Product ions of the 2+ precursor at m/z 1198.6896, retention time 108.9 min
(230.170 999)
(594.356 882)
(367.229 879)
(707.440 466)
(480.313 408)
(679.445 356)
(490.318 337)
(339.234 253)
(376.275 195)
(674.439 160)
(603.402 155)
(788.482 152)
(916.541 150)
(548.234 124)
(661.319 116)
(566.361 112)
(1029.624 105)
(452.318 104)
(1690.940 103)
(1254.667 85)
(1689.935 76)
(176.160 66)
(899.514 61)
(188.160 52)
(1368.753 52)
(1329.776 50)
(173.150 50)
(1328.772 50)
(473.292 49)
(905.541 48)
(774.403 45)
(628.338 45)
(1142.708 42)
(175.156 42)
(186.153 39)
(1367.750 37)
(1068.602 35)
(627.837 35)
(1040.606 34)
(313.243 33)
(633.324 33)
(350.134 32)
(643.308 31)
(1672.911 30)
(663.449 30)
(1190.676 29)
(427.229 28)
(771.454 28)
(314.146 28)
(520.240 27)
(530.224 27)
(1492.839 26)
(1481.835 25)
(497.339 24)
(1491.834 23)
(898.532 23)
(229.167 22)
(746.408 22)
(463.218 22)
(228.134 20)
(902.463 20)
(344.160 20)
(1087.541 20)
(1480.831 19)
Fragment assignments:
376.275	y1
490.318	y2
603.402	y3
674.439	y4
788.482	y5
916.541	y6
1029.624	y7
1142.708	y8
1328.772	y10
1491.834	y11
1689.935	y13
367.229	b1
480.313	b2
594.356	b3
707.440	b4
905.541	b6
1068.602	b7
1254.667	b9
627.837	b9^2
1367.750	b10
1480.831	b11
473.292	y2-17
771.454	y5-17
899.514	y6-17
1672.911	y13-17
339.234	a1
452.318	a2
566.361	a3
679.445	a4
1040.606	a7
228.134	internal-IN
314.146	internal-QNA
350.134	internal-YGE
427.229	internal-IQNA
463.218	internal-YGEI
548.234	internal-PTYGE
661.319	internal-PTYGEI
230.170	intact tag
628.338	b9^2 isotope
1329.776	y10 isotope
1368.753	b10 isotope
1481.835	b11 isotope
1492.839	y11 isotope
1690.940	y13 isotope
Peptide: (+229.16)-HINLPTYGEIIQNAINK(+229.16)
Confidence in the match: 99%
Mods: a TMT 6/10/11-plex tag on the N-terminus and a TMT 6/10/11-plex tag on K17
Formula: C103[13C]8H180N26[15N]2O30
Error: +0.7 ppm
Intensity explained: 92%
Bonds covered: 14 of 16
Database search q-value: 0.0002
Protein match: Isocitric dehydrogenase subunit beta (Idh3b, Q9VD58)
Location: 324-340
Taxon: Drosophila melanogaster
Observed mass: 2395.365 Da
Order taken from the database: P5-T6, G8-E9

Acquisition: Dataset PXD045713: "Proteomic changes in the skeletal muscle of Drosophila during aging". The origin of the sample is Drosophila melanogaster. Sample conditions: run type: fraction series; strain: w1118; material: thorax (skeletal muscle), male; mixed conditions: age 1 week and 8 weeks; fraction: 8. The peptides result from digestion with trypsin. Setup: Orbitrap Fusion, HCD.